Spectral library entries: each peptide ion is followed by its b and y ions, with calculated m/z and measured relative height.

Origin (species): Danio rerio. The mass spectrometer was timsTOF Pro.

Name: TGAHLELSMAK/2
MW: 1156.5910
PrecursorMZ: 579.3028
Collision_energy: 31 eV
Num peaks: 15
218.150 40 y2
349.190 100 y3
367.172 41 b4
436.222 30 y4
480.257 65 b5
549.307 21 y5
609.299 57 b6
678.349 60 y6
722.383 57 b7
791.433 63 y7
809.415 48 b8
928.492 41 y8
940.456 36 b9
999.529 9 y9
1011.493 38 b10

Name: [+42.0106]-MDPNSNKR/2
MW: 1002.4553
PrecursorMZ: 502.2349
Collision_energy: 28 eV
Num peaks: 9
289.085 17 b2
303.214 15 y2
386.138 12 b3
417.257 14 y3
500.181 7 b4
504.289 69 y4
618.332 70 y5
715.385 100 y6
830.411 67 y7

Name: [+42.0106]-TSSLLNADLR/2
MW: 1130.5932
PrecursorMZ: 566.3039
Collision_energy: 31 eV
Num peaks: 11
288.203 69 y2
403.230 22 y3
431.214 37 b4
474.267 34 y4
544.298 23 b5
588.310 100 y5
701.394 28 y6
729.378 14 b7
814.478 12 y7
844.405 22 b8
988.542 15 y9

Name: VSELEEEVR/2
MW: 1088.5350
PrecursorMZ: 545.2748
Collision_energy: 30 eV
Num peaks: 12
274.187 14 y2
316.150 7 b3
403.230 30 y3
429.234 6 b4
532.273 100 y4
558.277 21 b5
661.315 95 y5
687.320 5 b6
774.399 90 y6
816.362 13 b7
903.442 76 y7
990.474 44 y8

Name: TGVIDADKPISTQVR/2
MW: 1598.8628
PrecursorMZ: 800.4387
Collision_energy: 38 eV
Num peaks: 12
371.229 43 b4
486.256 37 b5
503.294 21 y4
557.293 17 b6
590.326 26 y5
672.320 32 b7
800.415 51 b8
800.462 100 y7
897.468 9 b9
928.557 50 y8
1114.621 32 y10
1229.648 22 y11

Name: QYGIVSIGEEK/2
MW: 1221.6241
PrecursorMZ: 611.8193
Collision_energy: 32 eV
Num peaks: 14
276.155 13 y2
292.129 15 b2
349.151 42 b3
405.198 16 y3
462.219 100 y4
462.235 38 b4
561.303 6 b5
575.304 19 y5
662.336 51 y6
761.404 30 y7
761.419 28 b7
874.488 26 y8
931.509 16 y9
1094.573 5 y10

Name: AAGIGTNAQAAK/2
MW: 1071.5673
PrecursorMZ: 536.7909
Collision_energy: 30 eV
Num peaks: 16
289.187 61 y3
313.187 9 b4
370.208 38 b5
417.246 75 y4
471.256 48 b6
488.283 10 y5
585.299 56 b7
602.326 9 y6
656.336 9 b8
703.373 56 y7
760.395 100 y8
784.395 44 b9
855.432 9 b10
873.479 26 y9
926.469 13 b11
930.500 37 y10

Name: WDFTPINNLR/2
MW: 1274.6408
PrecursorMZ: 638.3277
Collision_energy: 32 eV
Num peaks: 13
288.203 16 y2
302.114 35 b2
402.246 7 y3
449.182 24 b3
516.289 43 y4
550.230 14 b4
629.373 27 y5
647.282 18 b5
726.426 100 y6
827.473 14 y7
874.409 9 b7
974.542 21 y8
1089.569 20 y9

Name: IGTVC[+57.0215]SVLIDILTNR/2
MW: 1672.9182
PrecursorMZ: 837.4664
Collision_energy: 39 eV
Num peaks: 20
272.160 19 b3
289.162 10 y2
371.229 12 b4
390.210 4 y3
503.294 100 y4
531.260 23 b5
616.378 25 y5
618.292 32 b6
717.360 4 b7
731.405 52 y6
830.444 25 b8
844.489 58 y7
943.528 25 b9
957.573 88 y8
1056.641 21 y9
1058.555 26 b10
1143.673 35 y10
1171.639 4 b11
1303.704 51 y11
1402.772 4 y12

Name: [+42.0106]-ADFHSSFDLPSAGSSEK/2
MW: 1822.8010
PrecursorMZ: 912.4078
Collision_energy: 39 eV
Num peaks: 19
363.187 43 y3
450.219 70 y4
507.241 87 y5
513.209 100 b4
578.278 24 y6
600.241 59 b5
665.310 26 y7
687.273 47 b6
762.363 78 y8
834.342 36 b7
875.447 29 y9
949.369 45 b8
990.474 29 y10
1062.453 29 b9
1137.542 17 y11
1224.574 29 y12
1311.606 61 y13
1317.575 24 b12
1595.734 12 y15

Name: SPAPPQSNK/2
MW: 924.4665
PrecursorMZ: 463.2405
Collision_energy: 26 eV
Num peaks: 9
348.188 5 y3
450.235 25 b5
476.246 23 y4
573.299 33 y5
665.325 6 b7
670.352 100 y6
741.389 33 y7
779.368 12 b8
838.442 4 y8

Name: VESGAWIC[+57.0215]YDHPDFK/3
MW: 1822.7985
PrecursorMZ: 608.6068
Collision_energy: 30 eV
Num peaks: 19
229.118 60 b2
294.181 98 y2
409.208 63 y3
506.261 100 y4
541.224 94 y8^2+
597.766 15 y9^2+
630.288 35 b6
643.320 35 y5
690.806 81 y10^2+
726.324 76 y11^2+
743.372 19 b7
754.835 71 y12^2+
758.347 92 y6
798.351 90 y13^2+
862.872 82 y14^2+
921.410 45 y7
1081.441 19 y8
1194.525 37 y9
1380.604 37 y10